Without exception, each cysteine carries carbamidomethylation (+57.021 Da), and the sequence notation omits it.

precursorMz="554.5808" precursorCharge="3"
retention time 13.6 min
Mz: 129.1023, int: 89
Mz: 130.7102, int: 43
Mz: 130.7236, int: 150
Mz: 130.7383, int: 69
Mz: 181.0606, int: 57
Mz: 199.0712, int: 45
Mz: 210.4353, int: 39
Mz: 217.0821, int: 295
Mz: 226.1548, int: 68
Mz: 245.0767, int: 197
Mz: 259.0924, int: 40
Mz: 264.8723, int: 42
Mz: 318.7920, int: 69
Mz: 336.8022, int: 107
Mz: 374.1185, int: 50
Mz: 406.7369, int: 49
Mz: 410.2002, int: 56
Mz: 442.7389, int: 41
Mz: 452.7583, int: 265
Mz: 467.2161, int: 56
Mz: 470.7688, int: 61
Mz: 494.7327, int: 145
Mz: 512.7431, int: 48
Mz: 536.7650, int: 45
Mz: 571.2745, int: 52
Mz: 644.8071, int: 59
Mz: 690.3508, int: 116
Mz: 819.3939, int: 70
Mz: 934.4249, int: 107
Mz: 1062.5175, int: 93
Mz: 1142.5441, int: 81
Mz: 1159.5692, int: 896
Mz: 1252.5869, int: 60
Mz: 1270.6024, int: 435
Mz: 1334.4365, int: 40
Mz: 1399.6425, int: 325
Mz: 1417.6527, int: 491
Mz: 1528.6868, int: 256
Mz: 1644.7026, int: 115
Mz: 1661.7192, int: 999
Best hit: DEEEPKDESARKND [99%]
Theoretical neutral mass: 1660.7176 Da | Mass error: +1.8 ppm | Intensity explained: 73% | Cleavages seen: 8 of 13 | Organism: Homo sapiens | Residues whose order the peaks leave open: D1-E2, S9-N13
Annotation:
217.0821 → a2
226.1548 → internal PK
245.0767 → b2
259.0924 → internal EE
374.1185 → b3
410.2002 → y7(2+)
644.8071 → y11(2+)
690.3508 → y6
819.3939 → y7
934.4249 → y8
1062.5175 → y9
1142.5441 → y10-NH3
1159.5692 → y10
1270.6024 → y11-H2O
1399.6425 → y12-H2O
1417.6527 → y12
1528.6868 → b13
1661.7192 → precursor

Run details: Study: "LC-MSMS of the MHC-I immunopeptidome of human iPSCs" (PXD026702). Organism: Homo sapiens. Conditions of this sample: strain: Fibro-iPSC; material: cells; treatment: untreated; extract: MHC class I immunoprecipitation (W6/32). The spectra come from peptides that were not subjected to protease digestion. The spectra were recorded on Q Exactive HF.